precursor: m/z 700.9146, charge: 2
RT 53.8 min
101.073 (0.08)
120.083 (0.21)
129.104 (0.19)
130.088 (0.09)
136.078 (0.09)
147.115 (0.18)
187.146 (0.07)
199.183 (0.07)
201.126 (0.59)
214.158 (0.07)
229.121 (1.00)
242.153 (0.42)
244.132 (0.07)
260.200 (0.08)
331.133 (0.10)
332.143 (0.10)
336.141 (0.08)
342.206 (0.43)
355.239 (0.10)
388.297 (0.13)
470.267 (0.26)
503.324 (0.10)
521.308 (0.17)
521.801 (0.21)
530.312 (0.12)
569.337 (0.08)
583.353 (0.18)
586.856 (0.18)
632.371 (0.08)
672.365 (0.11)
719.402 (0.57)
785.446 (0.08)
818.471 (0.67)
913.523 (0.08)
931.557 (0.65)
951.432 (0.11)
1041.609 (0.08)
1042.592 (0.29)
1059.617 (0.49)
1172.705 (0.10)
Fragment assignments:
147.115  y1 +K
260.200  y2 +I
388.297  y3 +K
503.324  y4 +D
632.371  y5 +E
719.402  y6 +S
818.471  y7 +V
931.557  y8 +L
1059.617  y9 +Q
530.312  y9^2+
1172.705  y10 +I
586.856  y10^2+
229.121  b2 +DL
342.206  b3 +I
470.267  b4 +Q
583.353  b5 +L
129.104  y1-18
130.088  y1-17
1041.609  y9-18
1042.592  y9-17
521.308  y9-18^2+
521.801  y9-17^2+
201.126  a2
214.158  int IQ-28
242.153  int IQ
244.132  int DK
355.239  int LIQ
101.073  immonium Q
Proposed peptides:
1. DLIQLVSEDKIK 0.65
2. DLLQLVSEDKIK 0.35
Mass alone cannot separate the I and L versions.

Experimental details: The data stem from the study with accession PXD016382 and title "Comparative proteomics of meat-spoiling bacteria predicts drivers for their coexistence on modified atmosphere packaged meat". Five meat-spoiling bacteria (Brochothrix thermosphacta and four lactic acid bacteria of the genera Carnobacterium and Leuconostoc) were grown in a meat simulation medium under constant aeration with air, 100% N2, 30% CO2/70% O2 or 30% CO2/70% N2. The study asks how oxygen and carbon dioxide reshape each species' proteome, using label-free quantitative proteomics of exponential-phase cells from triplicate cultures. Sample details: material: bacterial cells; medium: meat simulation medium; time: exponential growth phase. Proteolytic enzyme: trypsin. Spectra were acquired by HCD fragmentation; the instrument was Q Exactive HF-X.